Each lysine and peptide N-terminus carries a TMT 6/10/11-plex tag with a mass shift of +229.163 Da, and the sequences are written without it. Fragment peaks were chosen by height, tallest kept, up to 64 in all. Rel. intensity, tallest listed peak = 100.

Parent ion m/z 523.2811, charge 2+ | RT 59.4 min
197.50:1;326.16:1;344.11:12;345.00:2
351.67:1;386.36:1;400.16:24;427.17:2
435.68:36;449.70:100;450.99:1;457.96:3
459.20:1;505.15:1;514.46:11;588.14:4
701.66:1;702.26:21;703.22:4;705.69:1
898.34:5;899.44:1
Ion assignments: {"344.11": "y3+", "457.96": "y4+", "588.14": "b4+", "702.26": "b5+", "898.34": "b7+", "514.46": "precursor-H2O++", "703.22": "b5+ 13C", "899.44": "b7+ 13C"}
Hits:
* GVAMNPVE - 0.99
Precursor mass error: -0.0 ppm
Bond coverage: 3 of 7
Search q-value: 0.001
Protein's organism: Homo sapiens
Neutral mass: 1044.548 Da
Termini: one end was not made by the enzyme
Order not fixed by the main ion series: G1-M4, P6-V7

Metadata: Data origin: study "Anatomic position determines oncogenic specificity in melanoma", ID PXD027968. Organism: Homo sapiens. Recorded for this sample: strain: WM3918; material: melanoma cells; genotype: CRKL overexpression; extract: anti-V5 immunoprecipitation; multiplexed groups: V5-tagged CRKL bait (6 replicates) and untagged CRKL control (5 replicates). The protease used was trypsin. Recorded with CID fragmentation (instrument: Orbitrap Fusion Lumos). Fragments were measured at unit resolution, so match them within 0.5 m/z.